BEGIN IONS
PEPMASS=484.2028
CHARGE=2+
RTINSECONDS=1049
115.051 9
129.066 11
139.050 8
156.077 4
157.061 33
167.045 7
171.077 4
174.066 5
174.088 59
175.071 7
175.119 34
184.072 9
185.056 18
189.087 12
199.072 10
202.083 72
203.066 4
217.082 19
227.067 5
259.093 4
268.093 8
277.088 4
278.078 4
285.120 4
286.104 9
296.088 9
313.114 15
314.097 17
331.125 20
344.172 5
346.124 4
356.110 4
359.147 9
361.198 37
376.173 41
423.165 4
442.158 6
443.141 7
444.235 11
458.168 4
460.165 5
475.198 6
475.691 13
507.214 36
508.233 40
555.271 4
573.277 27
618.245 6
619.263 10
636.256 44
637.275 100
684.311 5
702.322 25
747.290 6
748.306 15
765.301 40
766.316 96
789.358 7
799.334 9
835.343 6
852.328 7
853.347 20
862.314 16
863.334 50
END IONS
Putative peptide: NSEEM[+15.9949]WR
Probability: 0.99
Mods: oxidation on M5
Molecular formula: C39H58N12O15S
Precursor mass error: +4.7 ppm
Share of listed intensity explained: 63%
Source protein: Exocyst complex component 8 (EXOC8, Q8IYI6)
Species: Homo sapiens
Observed mass: 966.391 Da
Annotation:
- 175.119: y1 +R
- 361.198: y2 +W
- 508.233: y3 +M[+15.9949]
- 637.275: y4 +E
- 766.316: y5 +E
- 853.347: y6 +S
- 202.083: b2 +NS
- 331.125: b3 +E
- 460.165: b4 +E
- 344.172: y2-NH3
- 444.235: y3-CH4SO
- 573.277: y4-CH4SO
- 619.263: y4-H2O
- 702.322: y5-CH4SO
- 748.306: y5-H2O
- 835.343: y6-H2O
- 184.072: b2-H2O
- 185.056: b2-NH3
- 313.114: b3-H2O
- 314.097: b3-NH3
- 442.158: b4-H2O
- 443.141: b4-NH3
- 174.088: a2
- 475.198: precursor-H2O++
- 475.691: precursor-NH3++
- 189.087: SE-CO internal
- 199.072: SE-H2O internal
- 217.082: SE internal
- 259.093: EE internal
- 346.124: SEE internal

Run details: Material from Homo sapiens was analysed. The digestion used trypsin. Fragmentation was carried out by HCD.